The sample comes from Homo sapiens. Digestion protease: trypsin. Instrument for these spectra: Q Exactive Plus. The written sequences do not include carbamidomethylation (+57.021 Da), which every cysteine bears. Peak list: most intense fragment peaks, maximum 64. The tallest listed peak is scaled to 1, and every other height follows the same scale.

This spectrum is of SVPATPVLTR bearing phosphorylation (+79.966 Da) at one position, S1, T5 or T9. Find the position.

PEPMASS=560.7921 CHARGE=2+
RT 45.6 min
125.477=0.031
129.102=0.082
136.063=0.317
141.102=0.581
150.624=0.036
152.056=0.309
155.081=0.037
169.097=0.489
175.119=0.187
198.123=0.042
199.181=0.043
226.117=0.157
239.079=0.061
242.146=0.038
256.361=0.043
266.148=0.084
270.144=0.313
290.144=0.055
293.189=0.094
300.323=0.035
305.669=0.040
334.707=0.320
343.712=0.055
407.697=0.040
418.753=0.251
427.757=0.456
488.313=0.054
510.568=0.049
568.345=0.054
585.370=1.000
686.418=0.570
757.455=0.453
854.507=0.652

Placement on S1 fits y8(2+) at 427.757, y6 at 686.418 and y8 at 854.507; placement on T5 does not. Fits S1, not T9: y5 at 585.370, y6 at 686.418 and y8 at 854.507. site: S1 | peptide: S(+79.97)VPATPVLTR.

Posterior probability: 99%
Annotation: 585.37 y5, 854.51 y8, 686.42 y6, 169.10 b2-H3PO4, 427.76 y8(2+), 757.46 y7, 334.71 y6-H2O(2+), 270.14 PAT internal, 418.75 y8-H2O(2+), 175.12 y1, 293.19 y5(2+), 266.15 b3-H3PO4, 239.08 a2, 343.71 y6(2+), 488.31 y4, 568.35 y5-NH3